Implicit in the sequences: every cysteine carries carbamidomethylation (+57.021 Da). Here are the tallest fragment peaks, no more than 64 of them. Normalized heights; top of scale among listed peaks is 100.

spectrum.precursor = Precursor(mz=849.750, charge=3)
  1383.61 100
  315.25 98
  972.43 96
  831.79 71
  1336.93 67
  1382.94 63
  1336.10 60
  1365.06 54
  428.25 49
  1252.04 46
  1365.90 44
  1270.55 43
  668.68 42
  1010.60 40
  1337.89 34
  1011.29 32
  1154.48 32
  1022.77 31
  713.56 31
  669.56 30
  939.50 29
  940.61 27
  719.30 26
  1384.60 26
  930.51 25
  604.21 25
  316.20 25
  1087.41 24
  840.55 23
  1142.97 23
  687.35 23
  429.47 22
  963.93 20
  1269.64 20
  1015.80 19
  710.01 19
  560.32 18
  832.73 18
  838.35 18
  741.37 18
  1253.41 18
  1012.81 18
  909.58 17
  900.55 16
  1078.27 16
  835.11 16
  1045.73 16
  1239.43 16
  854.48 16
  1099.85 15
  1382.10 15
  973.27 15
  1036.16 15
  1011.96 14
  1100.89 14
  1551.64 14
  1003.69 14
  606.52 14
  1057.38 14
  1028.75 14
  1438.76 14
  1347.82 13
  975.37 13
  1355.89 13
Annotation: 560.32 -> y5, 930.51 -> y8, 972.43 -> y16²⁺, 604.21 -> b5, 1022.77 -> b17²⁺, 1087.41 -> b18²⁺
Proposed sequence: LFTEIPYTDYLM[Oxidation]NEIQGELNK - toss-up, 60%
Observed mass: 2546.228 Da

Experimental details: The study covers Acetobacterium wieringae and Anaerotignum neopropionicum DSM 3847. Experimental condition: strain: Acetobacterium wieringae strain JM + Anaerotignum neopropionicum DSM 3847; material: cell pellet; treatment: carbon monoxide with 20 mM acetate; medium: basal medium with 1 mM formate, 0.1 g/L yeast extract, 20 mM acetate, CO/N2/CO2 (50:30:20) headspace; time: day 15; extract: SDS lysate, in-gel trypsin digest; fraction: gel slice 1. Proteins were proteolysed with trypsin. Tandem mass spectra were obtained on LTQ Orbitrap by means of CID fragmentation. Expect fragment mass errors of up to 0.5 m/z.